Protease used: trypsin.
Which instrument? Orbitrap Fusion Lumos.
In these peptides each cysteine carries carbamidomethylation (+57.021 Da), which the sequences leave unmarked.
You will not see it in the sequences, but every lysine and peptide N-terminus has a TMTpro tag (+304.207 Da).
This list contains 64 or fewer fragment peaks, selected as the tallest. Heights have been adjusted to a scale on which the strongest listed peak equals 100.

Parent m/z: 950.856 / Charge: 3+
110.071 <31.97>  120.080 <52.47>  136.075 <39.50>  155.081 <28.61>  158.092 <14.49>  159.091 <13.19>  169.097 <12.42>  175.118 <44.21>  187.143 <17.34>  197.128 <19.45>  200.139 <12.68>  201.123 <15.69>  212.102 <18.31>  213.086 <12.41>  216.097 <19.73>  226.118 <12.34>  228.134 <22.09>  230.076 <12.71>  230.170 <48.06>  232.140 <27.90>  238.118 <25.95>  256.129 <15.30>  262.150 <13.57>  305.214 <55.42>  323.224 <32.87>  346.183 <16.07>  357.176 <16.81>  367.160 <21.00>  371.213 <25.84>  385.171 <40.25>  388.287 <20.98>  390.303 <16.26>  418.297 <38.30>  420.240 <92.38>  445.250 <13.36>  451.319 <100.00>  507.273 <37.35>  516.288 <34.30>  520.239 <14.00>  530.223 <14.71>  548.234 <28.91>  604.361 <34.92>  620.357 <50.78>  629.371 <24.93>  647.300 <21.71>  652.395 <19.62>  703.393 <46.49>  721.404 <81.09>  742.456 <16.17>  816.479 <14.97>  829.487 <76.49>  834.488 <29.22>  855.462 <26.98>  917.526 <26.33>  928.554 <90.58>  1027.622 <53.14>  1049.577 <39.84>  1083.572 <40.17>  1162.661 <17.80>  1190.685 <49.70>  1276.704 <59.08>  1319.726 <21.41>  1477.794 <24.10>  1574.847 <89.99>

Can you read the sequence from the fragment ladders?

For the precursor at m/z 950.856 in charge state 3+, the neutral mass is 2849.546 Da.

y ions read from the C-terminal end; the starting point is water plus a proton (19.018):
y1 175.118: +156.100 = R
y2 232.140: +57.022 = G
y3 346.183: +114.043 = N
y4 445.250: +99.067 = V
y5 516.288: +71.038 = A
y6 629.371: +113.083 = L/I
y7 742.456: +113.085 = L/I
y8 829.487: +87.031 = S
y9 928.554: +99.067 = V
y10 1027.622: +99.068 = V
y11 1190.685: +163.063 = Y
y12 1319.726: +129.041 = E
y14 1477.794: +158.068 = a gap that may be A + S, or G + T (this step gives no order)
y15 1574.847: +97.053 = P
Final y -> MH+: 1275.71 = residues not identified by this step

b series, reading in from the N-terminus, initial value a proton (1.007):
b1 420.240: +419.233 = possibly D, after taking off the terminal +304.21
b2 507.273: +87.033 = S
b3 620.357: +113.084 = L/I
b4 721.404: +101.047 = T
b5 834.488: +113.084 = L/I
b7 1049.577: +215.089 = a gap that may be N + T, or Q + S (this step gives no order)
b8 1162.661: +113.084 = L/I
b9 1276.704: +114.043 = N

Combined: [419.233]SLTL[215.089]LNP[158.068]EYVVSLLAVNGR. These steps give only the mass of each gap. L = Leu or Ile.

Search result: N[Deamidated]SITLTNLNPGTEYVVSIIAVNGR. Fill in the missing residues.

419.233 = [TMTpro]-N[Deamidated] (calculated 419.234)
215.089 = TN (calculated 215.091)
158.068 = GT (calculated 158.069)
Its calculated mass is 2849.546 Da, and the precursor gives 2849.546.

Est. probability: 0.99
Annotated peaks:
ion	m/z
y(1) +R	175.118
y(2) +G	232.140
y(3) +N	346.183
y(4) +V	445.250
y(5) +A	516.288
y(6) +I	629.371
y(7) +I	742.456
y(8) +S	829.487
y(9) +V	928.554
y(10) +V	1027.622
y(11) +Y	1190.685
y(12) +E	1319.726
y(14) +GT	1477.794
y(15) +P	1574.847
b(1) +N[Deamidated]	420.240
b(2) +S	507.273
b(3) +I	620.357
b(4) +T	721.404
b(5) +L	834.488
b(7) +TN	1049.577
b(8) +L	1162.661
b(9) +N	1276.704
y(1)-NH3	158.092
b(4)-H2O	703.393
b(5)-H2O	816.479
b(6)-H2O	917.526
internal-PG	155.081
internal-NL-CO	200.139
internal-SI	201.123
internal-NP	212.102
internal-TN	216.097
internal-NL	228.134
internal-PGT-H2O	238.118
internal-PGT	256.129
internal-PGTE	385.171
internal-PGTEY	548.234
internal-PGTEYV	647.300
imm(Y)	136.075
whole tag	305.214